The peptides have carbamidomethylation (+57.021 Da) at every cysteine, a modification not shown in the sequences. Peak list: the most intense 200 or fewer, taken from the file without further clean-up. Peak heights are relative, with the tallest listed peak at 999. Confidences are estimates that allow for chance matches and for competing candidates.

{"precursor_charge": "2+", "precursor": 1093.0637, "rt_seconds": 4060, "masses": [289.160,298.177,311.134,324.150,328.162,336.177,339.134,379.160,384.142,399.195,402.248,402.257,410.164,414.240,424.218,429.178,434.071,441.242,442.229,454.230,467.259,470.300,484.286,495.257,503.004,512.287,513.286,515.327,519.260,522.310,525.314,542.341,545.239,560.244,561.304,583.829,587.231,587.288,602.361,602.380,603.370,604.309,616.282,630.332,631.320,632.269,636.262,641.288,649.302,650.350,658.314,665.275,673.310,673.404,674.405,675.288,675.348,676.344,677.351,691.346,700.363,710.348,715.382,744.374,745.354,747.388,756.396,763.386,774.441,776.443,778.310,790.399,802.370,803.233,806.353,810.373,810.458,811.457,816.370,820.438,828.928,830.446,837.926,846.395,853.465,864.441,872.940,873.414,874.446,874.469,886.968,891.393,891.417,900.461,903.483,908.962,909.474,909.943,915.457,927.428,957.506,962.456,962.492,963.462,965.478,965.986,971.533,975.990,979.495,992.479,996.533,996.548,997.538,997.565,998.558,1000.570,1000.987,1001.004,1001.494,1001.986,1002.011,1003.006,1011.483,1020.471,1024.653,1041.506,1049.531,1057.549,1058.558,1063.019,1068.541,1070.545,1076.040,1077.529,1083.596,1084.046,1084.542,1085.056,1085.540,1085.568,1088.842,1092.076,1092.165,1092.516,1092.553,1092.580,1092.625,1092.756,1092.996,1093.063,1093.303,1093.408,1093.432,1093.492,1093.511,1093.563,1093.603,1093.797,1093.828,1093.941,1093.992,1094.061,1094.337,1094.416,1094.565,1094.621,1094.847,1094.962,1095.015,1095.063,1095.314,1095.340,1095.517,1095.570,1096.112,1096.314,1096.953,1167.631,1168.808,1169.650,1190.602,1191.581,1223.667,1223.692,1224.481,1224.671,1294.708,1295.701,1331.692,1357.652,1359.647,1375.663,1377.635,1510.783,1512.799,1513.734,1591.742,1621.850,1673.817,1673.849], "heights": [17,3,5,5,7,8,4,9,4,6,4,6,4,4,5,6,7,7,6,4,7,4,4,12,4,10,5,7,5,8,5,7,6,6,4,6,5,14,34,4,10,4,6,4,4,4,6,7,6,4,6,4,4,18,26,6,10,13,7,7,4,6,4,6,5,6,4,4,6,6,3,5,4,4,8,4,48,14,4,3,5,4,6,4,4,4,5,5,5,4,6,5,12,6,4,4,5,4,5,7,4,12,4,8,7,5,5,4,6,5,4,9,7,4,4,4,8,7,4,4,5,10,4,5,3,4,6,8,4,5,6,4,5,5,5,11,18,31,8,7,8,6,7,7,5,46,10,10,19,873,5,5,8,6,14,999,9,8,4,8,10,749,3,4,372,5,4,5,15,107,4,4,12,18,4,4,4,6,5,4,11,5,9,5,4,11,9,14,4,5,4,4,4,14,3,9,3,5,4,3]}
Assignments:
ion	m/z
y2	289.160
y3	402.248
y4	515.327
y5	602.361
y6	673.404
y7	810.458
y8	996.548
y10 2+	583.829
y11	1223.667
y15	1673.849
y16 2+	872.940
y18 2+	965.478
y19 2+	1001.004
y20 2+	1057.549
b5	441.242
b6	512.287
b10	962.456
b14	1375.663
y8-NH3	979.495
y16-NH3 2+	864.441
y19-NH3 2+	992.479
b5-NH3	424.218
b6-NH3	495.257
b14-H2O	1357.652
a6	484.286
p-H2O 2+	1084.046
p-NH3 2+	1084.542
p 2+	1093.063
ANAA internal	328.162
b6 M+1	513.286
y5 M+1	603.370
y7 M+1	811.457
b10 M+1	963.462
y18 2+ M+1	965.986
y11 M+1	1224.671
Sequences that fit: {"ALANAAFSESGGLWHASLINR": "99%"}
Mods: none
Elemental formula: C97H149N29O29
Calculated mass: 2184.1076 Da
Bonds covered: 14 of 20
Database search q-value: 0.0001

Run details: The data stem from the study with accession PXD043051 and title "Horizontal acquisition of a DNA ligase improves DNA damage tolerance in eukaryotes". The specimen is from Adineta vaga. Sample conditions: material: whole animal soluble protein extract. The proteins were cleaved with trypsin. Measured on timsTOF Pro.